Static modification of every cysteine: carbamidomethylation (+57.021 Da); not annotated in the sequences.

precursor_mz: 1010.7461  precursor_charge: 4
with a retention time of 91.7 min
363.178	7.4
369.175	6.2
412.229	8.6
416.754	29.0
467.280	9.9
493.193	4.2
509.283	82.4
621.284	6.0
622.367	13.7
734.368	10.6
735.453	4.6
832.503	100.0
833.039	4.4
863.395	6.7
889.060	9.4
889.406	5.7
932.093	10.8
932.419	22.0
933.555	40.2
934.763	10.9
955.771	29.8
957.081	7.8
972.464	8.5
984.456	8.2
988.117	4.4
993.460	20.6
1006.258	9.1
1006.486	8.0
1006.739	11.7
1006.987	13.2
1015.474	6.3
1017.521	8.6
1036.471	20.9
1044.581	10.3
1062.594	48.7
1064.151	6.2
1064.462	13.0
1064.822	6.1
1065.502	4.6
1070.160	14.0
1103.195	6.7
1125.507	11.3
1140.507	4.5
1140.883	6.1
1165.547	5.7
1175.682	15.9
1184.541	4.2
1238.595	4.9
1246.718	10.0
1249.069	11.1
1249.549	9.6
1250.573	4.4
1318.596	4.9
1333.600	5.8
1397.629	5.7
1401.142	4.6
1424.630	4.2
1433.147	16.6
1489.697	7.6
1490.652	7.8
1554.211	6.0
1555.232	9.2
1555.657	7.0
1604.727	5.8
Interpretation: TEFDKLFEDLKEDDKTHEM[Oxidation]EPAEAIETPLLPHQK
Probability correct: 99%
Alternatives: none close
Elemental formula: C178H275N43O62S
Bonds covered: 18 of 33
Species: Homo sapiens
Neutral mass: 4038.955 Da
Order taken from the database: T1-D4, F7-D9, K11-D14, K15-M19, P21-A22, H32-K34
Peak identities: 363.178 [internal-PHQ], 369.175 [internal-PAEA], 412.229 [y(3)], 416.754 [y(7)++], 467.280 [y(8)++], 493.193 [b(4)], 509.283 [y(4)], 621.284 [b(5)], 622.367 [y(5)], 734.368 [b(6)], 735.453 [y(6)], 832.503 [y(7)], 833.039 [b(20)+++], 863.395 [b(14)++], 889.060 [b(22)+++], 932.093 [b(23)+++], 933.555 [y(8)], 955.771 [b(24)+++], 993.460 [b(25)+++], 1006.486 [precursor-NH3++++], 1006.739 [precursor-NH3++++ isotope], 1006.987 [precursor-NH3++++ 2nd isotope], 1036.471 [b(26)+++], 1044.581 [y(9)-H2O], 1062.594 [y(9)], 1070.160 [b(27)+++], 1125.507 [b(9)], 1175.682 [y(10)], 1184.541 [b(19)++], 1238.595 [b(10)], 1246.718 [y(11)], 1249.069 [b(20)++], 1397.629 [b(23)++], 1424.630 [b(24)-NH3++], 1433.147 [b(24)++], 1489.697 [b(25)++], 1554.211 [b(26)++], 1604.727 [b(27)++]

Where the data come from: The biological material was derived from Homo sapiens. Experimental condition: method: label-free. The digestion used trypsin. Frag. method: HCD.